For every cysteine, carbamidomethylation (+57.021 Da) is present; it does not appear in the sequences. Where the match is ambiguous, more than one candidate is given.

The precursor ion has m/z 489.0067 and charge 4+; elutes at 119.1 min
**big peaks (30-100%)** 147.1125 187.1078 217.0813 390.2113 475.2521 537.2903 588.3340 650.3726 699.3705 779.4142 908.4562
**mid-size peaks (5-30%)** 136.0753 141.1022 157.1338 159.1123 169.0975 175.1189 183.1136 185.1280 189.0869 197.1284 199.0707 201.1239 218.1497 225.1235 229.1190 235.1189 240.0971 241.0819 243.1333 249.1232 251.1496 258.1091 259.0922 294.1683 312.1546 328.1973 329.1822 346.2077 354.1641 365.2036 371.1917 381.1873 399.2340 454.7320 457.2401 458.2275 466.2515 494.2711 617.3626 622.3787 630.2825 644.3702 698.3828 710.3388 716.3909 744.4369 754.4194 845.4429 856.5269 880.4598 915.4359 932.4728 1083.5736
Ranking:
* RHATALEELSEQLEQAK (secure)
PTMs: none | Calculated mass: 1951.9963 Da | Error: +0.7 ppm | Matched intensity: 75% | Backbone bonds with an ion: 15 of 16 | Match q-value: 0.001 | Protein: Myosin-10 (Myh10, Q61879) | Position in protein: 1200-1216 | Taxon: Mus musculus | Observed mass: 1951.998 Da | Termini: one end was not made by the enzyme | Order taken from the database: R1-H2
Fragment annotation: 147.1125 y1+, 218.1497 y2+, 346.2077 y3+, 475.2521 y4+, 588.3340 y5+, 716.3909 y6+, 845.4429 y7+, 932.4728 y8+, 294.1683 b2+, 365.2036 b3+, 466.2515 b4+, 537.2903 b5+, 650.3726 b6+, 779.4142 b7+, 390.2113 b7++, 908.4562 b8+, 454.7320 b8++, 201.1239 y2-NH3+, 328.1973 y3-H2O+, 329.1822 y3-NH3+, 457.2401 y4-H2O+, 458.2275 y4-NH3+, 698.3828 y6-H2O+, 699.3705 y6-NH3+, 915.4359 y8-NH3+, 622.3787 a6+, 880.4598 a8+, 157.1338 AL-CO internal, 185.1280 AL internal, 189.0869 SE-CO internal, 199.0707 SE-H2O internal, 217.0813 SE internal, 225.1235 LE-H2O internal, 240.0971 EQ-H2O internal, 241.0819 EE-H2O internal, 243.1333 LE internal, 258.1091 EQ internal, 259.0922 EE internal, 371.1917 EQL internal, 381.1873 HATA internal

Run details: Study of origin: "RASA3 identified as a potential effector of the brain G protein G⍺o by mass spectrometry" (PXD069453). The biological material was derived from Mus musculus. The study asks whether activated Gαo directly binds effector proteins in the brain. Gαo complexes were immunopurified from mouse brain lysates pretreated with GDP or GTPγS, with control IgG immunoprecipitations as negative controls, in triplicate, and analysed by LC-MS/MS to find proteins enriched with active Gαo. Experimental condition: material: whole brain lysate immunoprecipitate; treatment: anti-Gαo IP, GTPγS; dose: 100 µM nucleotide; extract: gel plug in-gel tryptic digest. Peptides were produced with trypsin as the protease. Acquisition was done on Q Exactive Plus.